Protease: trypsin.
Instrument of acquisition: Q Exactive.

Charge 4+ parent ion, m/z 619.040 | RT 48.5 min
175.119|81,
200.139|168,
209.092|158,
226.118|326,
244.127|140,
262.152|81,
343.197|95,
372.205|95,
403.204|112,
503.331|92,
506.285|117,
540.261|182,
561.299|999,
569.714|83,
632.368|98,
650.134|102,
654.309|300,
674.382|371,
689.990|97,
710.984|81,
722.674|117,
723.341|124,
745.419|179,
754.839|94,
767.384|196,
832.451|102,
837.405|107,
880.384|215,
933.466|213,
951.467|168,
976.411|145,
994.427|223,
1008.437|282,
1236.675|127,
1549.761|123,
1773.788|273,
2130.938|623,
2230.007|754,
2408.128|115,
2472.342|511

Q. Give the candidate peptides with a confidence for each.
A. DKVDLEHQC(+57.02)GYITM(+15.99)LNHNNR (high)

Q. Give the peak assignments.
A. 175.119 y1, 403.204 y3, 540.261 y4, 654.309 y5, 767.384 y6, 754.839 y12^2, 1773.788 y14, 2130.938 y17, 710.984 y17^3, 2230.007 y18, 244.127 b2, 343.197 b3, 837.405 b7, 951.467 y8-CH4SO, 226.118 b2-H2O